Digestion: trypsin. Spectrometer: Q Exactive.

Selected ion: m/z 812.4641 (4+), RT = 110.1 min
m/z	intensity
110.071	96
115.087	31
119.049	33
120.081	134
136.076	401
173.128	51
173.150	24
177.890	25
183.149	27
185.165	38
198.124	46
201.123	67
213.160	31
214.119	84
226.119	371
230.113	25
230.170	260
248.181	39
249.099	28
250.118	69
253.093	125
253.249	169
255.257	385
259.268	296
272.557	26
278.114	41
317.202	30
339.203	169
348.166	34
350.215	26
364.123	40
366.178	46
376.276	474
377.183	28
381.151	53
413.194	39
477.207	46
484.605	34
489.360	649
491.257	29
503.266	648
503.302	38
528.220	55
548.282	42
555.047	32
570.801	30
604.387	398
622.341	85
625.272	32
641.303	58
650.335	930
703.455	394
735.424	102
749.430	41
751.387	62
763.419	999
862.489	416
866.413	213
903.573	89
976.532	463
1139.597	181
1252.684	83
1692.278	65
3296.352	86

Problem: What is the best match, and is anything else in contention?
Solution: [+229.1629]-SADFIVNYLPQIFQHDLLSIVDLK[+229.1629] (very high)

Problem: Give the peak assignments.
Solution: 376.276 is y1, 489.360 is y2, 604.387 is y3, 703.455 is y4, 903.573 is y6, 317.202 is b1, 503.266 is b3, 650.335 is b4, 763.419 is b5, 862.489 is b6, 976.532 is b7, 1139.597 is b8, 1252.684 is b9, 622.341 is a4, 735.424 is a5, 173.128 is int LS-CO, 185.165 is int IV-CO, 198.124 is int PQ-CO, 201.123 is int LS, 213.160 is int IV, 214.119 is int VN, 226.119 is int PQ, 250.118 is int NY-CO, 253.093 is int HD, 278.114 is int NY, 339.203 is int LPQ, 366.178 is int HDL, 377.183 is int VNY, 381.151 is int QHD, 413.194 is int FQH, 528.220 is int FQHD, 751.387 is int PQIFQH, 110.071 is Imm-H, 120.081 is Imm-F, 136.076 is Imm-Y, 230.170 is whole tag

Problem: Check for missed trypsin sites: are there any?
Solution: The peptide contains none.